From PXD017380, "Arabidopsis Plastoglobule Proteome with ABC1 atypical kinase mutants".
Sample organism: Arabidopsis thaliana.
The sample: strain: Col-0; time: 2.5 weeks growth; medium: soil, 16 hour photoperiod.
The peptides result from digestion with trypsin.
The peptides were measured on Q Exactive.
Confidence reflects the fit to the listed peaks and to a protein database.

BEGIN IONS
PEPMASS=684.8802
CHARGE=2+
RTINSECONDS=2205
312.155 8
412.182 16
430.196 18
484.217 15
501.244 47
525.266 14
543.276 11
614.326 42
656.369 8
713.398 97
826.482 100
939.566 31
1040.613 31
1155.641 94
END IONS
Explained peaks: 501.244 = y4+, 614.326 = y5+ +I, 713.398 = y6+ +V, 826.482 = y7+ +I, 939.566 = y8+ +L, 1040.613 = y9+ +T, 1155.641 = y10+ +D, 430.196 = b4+, 543.276 = b5+ +L, 656.369 = b6+ +I, 484.217 = y4-NH3+, 412.182 = b4-H2O+, 525.266 = b5-H2O+
Top hit: NVDTLIVIPNDR
Certainty: 99%
Modified residues: none
Elemental formula: C59H101N17O20
Theoretical neutral mass: 1367.7409 Da
Bonds covered: 7 of 11
Source protein: Cell division protein FtsZ homolog 1, chloroplastic (FTSZ1, Q42545)
Neutral mass: 1367.746 Da
Residues the ladder does not order: N1-V2, P9-R12